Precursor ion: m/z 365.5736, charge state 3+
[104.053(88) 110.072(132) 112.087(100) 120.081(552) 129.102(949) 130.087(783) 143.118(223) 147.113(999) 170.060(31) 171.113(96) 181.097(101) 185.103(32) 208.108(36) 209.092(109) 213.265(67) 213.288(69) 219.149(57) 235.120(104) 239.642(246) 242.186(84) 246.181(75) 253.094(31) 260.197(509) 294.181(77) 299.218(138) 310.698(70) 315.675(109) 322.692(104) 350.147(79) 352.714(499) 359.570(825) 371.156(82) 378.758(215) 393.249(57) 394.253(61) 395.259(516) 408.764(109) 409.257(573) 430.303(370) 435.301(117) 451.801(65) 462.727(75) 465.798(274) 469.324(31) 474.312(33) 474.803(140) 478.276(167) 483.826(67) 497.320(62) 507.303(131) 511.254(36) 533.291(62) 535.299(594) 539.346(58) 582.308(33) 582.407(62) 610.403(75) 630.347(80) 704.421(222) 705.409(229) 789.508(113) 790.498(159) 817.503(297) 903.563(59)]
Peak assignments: R-NH3 immonium (112.087), y1-H2O (129.102), y1-NH3 (130.087), int(GI-CO) (143.118), y1 (147.113), int(GI) (171.113), b2-H2O (208.108), b2-NH3 (209.092), b4-NH3^2 (239.642), y2-H2O (242.186), y2 (260.197), b7-H2O^2 (352.714), precursor-H2O^3 (359.570), y7^2 (378.758), b8-H2O^2 (409.257), y4 (430.303), y8^2 (435.301), b9-H2O^2 (465.798), b9^2 (474.803), b4-NH3 (478.276), y9^2 (483.826), b5-NH3 (535.299), b7-H2O (704.421), b7-NH3 (705.409), b8-H2O (817.503)
Interpretation: QPLRGIGILK [confident, 99%]
PTMs: none; Molecular formula: C50H91N15O12; Precursor mass error: +1.6 ppm; Explained intensity: 69%; Bonds covered: 6 of 9; Measured neutral mass: 1093.699 Da; Order taken from the database: R4-I6, G7-I8

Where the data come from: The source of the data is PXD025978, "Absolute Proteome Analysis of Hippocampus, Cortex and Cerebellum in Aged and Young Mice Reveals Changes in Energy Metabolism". The sample comes from Mus musculus. Recorded for this sample: strain: C57BL/10J; extract: SDS lysate, MED FASP LysC and trypsin digest. The enzyme used for digestion was trypsin. The measurements used Q Exactive HF as the mass spectrometer and HCD for fragmentation.